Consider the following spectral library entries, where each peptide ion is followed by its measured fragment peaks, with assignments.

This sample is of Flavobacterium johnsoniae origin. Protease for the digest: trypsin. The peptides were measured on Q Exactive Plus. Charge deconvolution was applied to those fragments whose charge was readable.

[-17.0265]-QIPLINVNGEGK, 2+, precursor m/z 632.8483
• 88.1203;19
• 89.0600;42
• 97.8338;267
• 101.0720;23 (imm Q)
• 102.0553;32 (imm E)
• 110.0715;61
• 120.0809;223
• 127.4040;19
• 129.1023;172 (y1-H2O)
• 133.0862;89
• 135.9147;18
• 136.0754;67
• 143.1179;92
• 147.1130;88 (y1)
• 155.0700;44
• 159.0917;57
• 169.1335;60
• 171.1125;38
• 175.1189;51
• 178.0525;29
• 181.0966;20
• 183.1493;697 (internal IP-CO)
• 185.0925;43
• 186.1242;21 (y2-H2O)
• 197.1285;126 (a2)
• 199.1799;55 (internal LI-CO)
• 200.1403;34
• 201.1223;23
• 204.1340;229 (y2)
• 211.1439;617 (internal IP)
• 213.0870;57
• 214.1188;48 (internal NV)
• 215.1392;35
• 227.1757;27 (internal LI)
• 233.1651;29
• 256.1440;33
• 284.1379;50
• 294.1779;24 (a3)
• 296.2343;73
• 317.0834;29
• 322.1761;431 (b3)
• 324.2279;105 (internal IPL)
• 326.1707;25
• 390.1993;152 (y4)
• 407.2646;125 (a4)
• 415.7260;25 (y8++)
• 435.2579;157 (b4)
• 438.2727;67 (internal PLIN)
• 487.2123;59 (y5-NH3)
• 504.2417;228 (y5)
• 537.3391;27 (internal PLINV)
• 555.9310;25
• 603.3135;149 (y6)
• 616.0609;22
• 700.3254;86 (y7-NH3)
• 717.3509;1000 (y7)
• 728.3141;26
• 792.4307;100
• 814.7430;24
• 830.4351;822 (y8)
• 841.3843;32
• 939.4999;78
• 943.5164;248 (y9)
• 1040.5532;30
• 1040.5725;697 (y10)
Conf.: 0.99

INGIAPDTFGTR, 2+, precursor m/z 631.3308
• 87.0557;12 (imm N)
• 92.0170;65
• 120.0807;19 (imm F)
• 129.1020;13
• 131.1178;19
• 136.0755;21
• 141.1020;11
• 143.1177;31 (internal GI-CO)
• 147.1123;13
• 157.1332;13 (internal IA-CO)
• 171.1126;19 (internal GI)
• 172.0715;73 (internal NG)
• 175.1186;38 (y1)
• 176.0197;130
• 183.1118;44
• 185.1279;15 (internal IA)
• 200.1387;29 (a2)
• 210.0245;16
• 211.1073;58 (b2-NH3)
• 213.0864;13 (internal PD)
• 221.1289;11
• 222.1236;15
• 228.1341;158 (b2)
• 240.1346;17
• 242.1492;13 (internal GIA)
• 250.1185;30
• 252.0360;15
• 257.1599;35 (a3)
• 267.1440;68 (b3-H2O)
• 268.1271;39 (b3-NH3)
• 276.9637;16
• 285.1553;480 (b3)
• 288.9518;14
• 336.9304;155
• 338.1814;17
• 339.1653;74
• 352.2346;61
• 353.2175;159
• 353.9420;22
• 354.0239;25
• 354.9405;33
• 356.1922;109 (internal NGIA)
• 370.2439;66 (a4)
• 381.9504;39
• 382.0174;33
• 398.2398;19 (b4)
• 424.1945;11
• 424.2523;37
• 432.7121;37 (y8++)
• 480.2578;16 (y4)
• 581.3032;203 (y5)
• 622.3239;23 (precursor-H2O++)
• 696.3251;46 (y6)
• 775.3664;10 (y7-H2O)
• 776.3566;18 (y7-NH3)
• 793.3828;1000 (y7)
• 847.3925;15 (y8-NH3)
• 864.4199;868 (y8)
• 977.5030;82 (y9)
• 1034.5244;403 (y10)
• 1113.5273;19
• 1148.5698;79 (y11)
• 1159.5359;10
Conf.: 0.99

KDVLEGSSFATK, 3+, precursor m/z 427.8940
• 91.0577;12
• 97.8345;16
• 98.9846;37
• 99.0558;13
• 101.0711;12
• 101.1076;19 (a1)
• 102.0554;172 (imm E)
• 120.0809;159 (imm F)
• 129.0655;11
• 129.1023;139 (y1-H2O)
• 130.0501;26
• 130.0864;40 (y1-NH3)
• 136.0757;52
• 143.1179;12
• 145.0606;15
• 147.0762;11
• 147.1127;88 (y1)
• 149.0450;39
• 167.0554;129
• 171.1493;10
• 177.1018;13
• 185.1648;13
• 187.1076;19
• 187.1440;66
• 197.1647;20
• 203.1277;35
• 207.1133;62
• 208.9533;39
• 215.1019;14
• 215.1391;22
• 219.1497;14
• 225.0430;34
• 226.1183;18 (b2-H2O)
• 230.1498;20 (y2-H2O)
• 235.1067;22
• 238.1188;13
• 244.1292;62 (b2)
• 248.1603;82 (y2)
• 268.1474;11 (y5-H2O++)
• 277.1535;10 (y5++)
• 302.6570;14
• 319.1973;113 (y3)
• 325.1872;26 (b3-H2O)
• 326.1724;15 (b3-NH3)
• 340.1741;12 (y7-H2O++)
• 341.0164;83
• 342.9967;22
• 343.1977;138 (b3)
• 357.2141;24
• 359.0281;1000
• 359.1893;16
• 438.2685;24 (b4-H2O)
• 456.2816;170 (b4)
• 466.2664;91 (y4)
• 553.2968;125 (y5)
• 554.7751;10
• 585.3303;24
• 640.3282;36 (y6)
• 642.3455;19 (b6)
• 661.3294;13
• 679.3388;35 (y7-H2O)
• 697.3511;113 (y7)
• 700.3021;14
• 711.3680;13 (b7-H2O)
• 808.3839;31 (y8-H2O)
• 1063.5033;34
Conf.: 0.99